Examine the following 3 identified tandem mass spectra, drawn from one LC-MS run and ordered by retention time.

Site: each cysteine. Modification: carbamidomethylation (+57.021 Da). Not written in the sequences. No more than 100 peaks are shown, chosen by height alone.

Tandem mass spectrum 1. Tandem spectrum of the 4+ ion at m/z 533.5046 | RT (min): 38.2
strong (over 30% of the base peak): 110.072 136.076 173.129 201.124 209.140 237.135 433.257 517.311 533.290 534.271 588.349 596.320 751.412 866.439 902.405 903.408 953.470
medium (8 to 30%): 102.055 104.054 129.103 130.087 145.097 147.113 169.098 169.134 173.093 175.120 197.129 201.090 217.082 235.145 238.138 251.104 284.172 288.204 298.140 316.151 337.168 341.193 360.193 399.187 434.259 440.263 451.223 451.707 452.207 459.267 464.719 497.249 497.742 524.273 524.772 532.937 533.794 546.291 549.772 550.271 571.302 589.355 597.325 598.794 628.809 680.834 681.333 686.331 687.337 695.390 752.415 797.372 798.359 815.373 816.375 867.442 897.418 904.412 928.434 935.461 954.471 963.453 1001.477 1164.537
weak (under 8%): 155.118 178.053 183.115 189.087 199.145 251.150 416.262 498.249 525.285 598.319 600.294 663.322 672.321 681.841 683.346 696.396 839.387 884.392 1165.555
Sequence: AELHSYSSGTGLMNHEEIR (0.99)
Modifications: none; Precursor mass error: +4.3 ppm; Bonds covered: 12 of 18; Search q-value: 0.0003; Measured neutral mass: 2129.989 Da
Fragment annotation: 136.076 = imm Y, 110.072 = imm H, 549.772 = y9++, 173.093 = a2, 288.204 = y2, 175.120 = y1, 797.372 = y14++, 102.055 = imm E, 451.223 = b4, 628.809 = y11++, 550.271 = y9++ isotope, 201.090 = b2, 464.719 = y7++, 546.291 = y4, 928.434 = y7, 104.054 = imm M, 663.322 = y12-H2O++, 600.294 = y10++, 672.321 = y12++, 683.346 = y5
Likely interfering peptide: HVPVYVSEDMVGHK [z=3] - 147.113 = y1, 237.135 = b2, 284.172 = y2, 341.193 = y3, 433.257 = b4, 440.263 = y4, 571.302 = y5, 596.320 = b5, 686.331 = y6, 695.390 = b6, 815.373 = y7, 902.405 = y8, 1001.477 = y9, 1164.537 = y10

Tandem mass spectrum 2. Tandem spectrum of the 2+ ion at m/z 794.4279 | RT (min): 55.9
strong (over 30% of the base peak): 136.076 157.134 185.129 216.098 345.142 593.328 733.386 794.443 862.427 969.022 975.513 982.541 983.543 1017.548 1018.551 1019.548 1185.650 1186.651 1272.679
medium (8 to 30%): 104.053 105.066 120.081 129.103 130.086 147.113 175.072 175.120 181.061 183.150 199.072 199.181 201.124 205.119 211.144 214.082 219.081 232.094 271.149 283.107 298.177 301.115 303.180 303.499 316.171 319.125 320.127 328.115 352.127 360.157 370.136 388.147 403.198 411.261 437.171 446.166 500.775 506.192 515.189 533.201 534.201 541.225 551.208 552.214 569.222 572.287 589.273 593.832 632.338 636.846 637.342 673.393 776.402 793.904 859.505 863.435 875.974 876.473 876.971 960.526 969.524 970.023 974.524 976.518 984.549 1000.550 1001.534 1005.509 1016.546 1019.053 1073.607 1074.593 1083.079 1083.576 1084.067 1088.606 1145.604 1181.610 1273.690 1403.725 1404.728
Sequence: AIMSPLLETSIEGAR (0.99)
Modifications: none; Precursor mass error: +4.7 ppm; Bonds covered: 10 of 14; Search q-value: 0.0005; Measured neutral mass: 1586.841 Da
Fragment annotation: 1185.650 = y11, 593.328 = y11++, 185.129 = b2, 862.427 = y8, 1186.651 = y11 isotope, 975.513 = y9, 157.134 = a2, 1272.679 = y12, 733.386 = y7, 104.053 = imm M, 316.171 = b3, 593.832 = y11++ isotope, 1273.690 = y12 isotope, 1403.725 = y13, 632.338 = y6, 403.198 = b4, 976.518 = y9 isotope, 863.435 = y8 isotope, 636.846 = y12++, 175.120 = y1, 1404.728 = y13 isotope, 303.180 = y3, 1088.606 = y10, 298.177 = int. SPL, 637.342 = y12++ isotope, 411.261 = int. SPLL

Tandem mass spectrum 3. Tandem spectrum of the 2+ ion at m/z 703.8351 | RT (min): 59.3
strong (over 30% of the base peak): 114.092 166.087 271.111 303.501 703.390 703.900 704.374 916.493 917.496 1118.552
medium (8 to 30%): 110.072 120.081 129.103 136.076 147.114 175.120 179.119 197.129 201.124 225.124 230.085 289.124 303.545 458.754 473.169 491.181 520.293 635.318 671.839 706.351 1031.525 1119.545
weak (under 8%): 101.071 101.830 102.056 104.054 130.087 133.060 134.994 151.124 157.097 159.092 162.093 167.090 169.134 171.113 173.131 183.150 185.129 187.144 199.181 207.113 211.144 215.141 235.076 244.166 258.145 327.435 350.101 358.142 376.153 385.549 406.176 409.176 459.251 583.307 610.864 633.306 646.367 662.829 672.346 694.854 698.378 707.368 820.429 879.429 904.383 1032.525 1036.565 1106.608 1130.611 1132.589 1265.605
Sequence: [+42.0106]-VM[+15.9949]SDPIADMLTR (0.90)
Modifications: acetylation on the N-terminus and oxidation on M2; Precursor mass error: -1.8 ppm; Bonds covered: 8 of 11; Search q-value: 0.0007; Measured neutral mass: 1405.656 Da
Fragment annotation: 916.493 = y8, 1118.552 = y10, 114.092 = a1, 917.496 = y8 isotope, 271.111 = b2-H2O, 706.351 = y6, 289.124 = b2, 197.129 = int. LT-H2O, 520.293 = y4, 1031.525 = y9, 225.124 = b2-CH4SO, 671.839 = parent-CH4SO++, 458.754 = y8++, 175.120 = y1, 635.318 = y5, 491.181 = b4, 473.169 = b4-H2O, 1032.525 = y9 isotope, 183.150 = int. PI-CO, 672.346 = parent-CH4SO++ isotope, 376.153 = b3, 1265.605 = y11, 215.141 = int. LT, 211.144 = int. PI, 459.251 = y8++ isotope, 187.144 = int. LT-CO, 104.054 = imm M, 350.101 = int. M[+15.9949]SD, 185.129 = int. IA, 633.306 = y11++, 358.142 = b3-H2O, 235.076 = int. M[+15.9949]S

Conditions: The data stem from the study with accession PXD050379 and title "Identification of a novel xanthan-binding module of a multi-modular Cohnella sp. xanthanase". The sample under study is from Cohnella sp. Recorded for this sample: strain: 56 VKM B-36720; genome: JAZDQE000000000; material: culture supernatant (secretome); extract: in-gel tryptic digest. The proteins underwent trypsin digestion. Fragmentation: HCD; instrument: Q Exactive HF.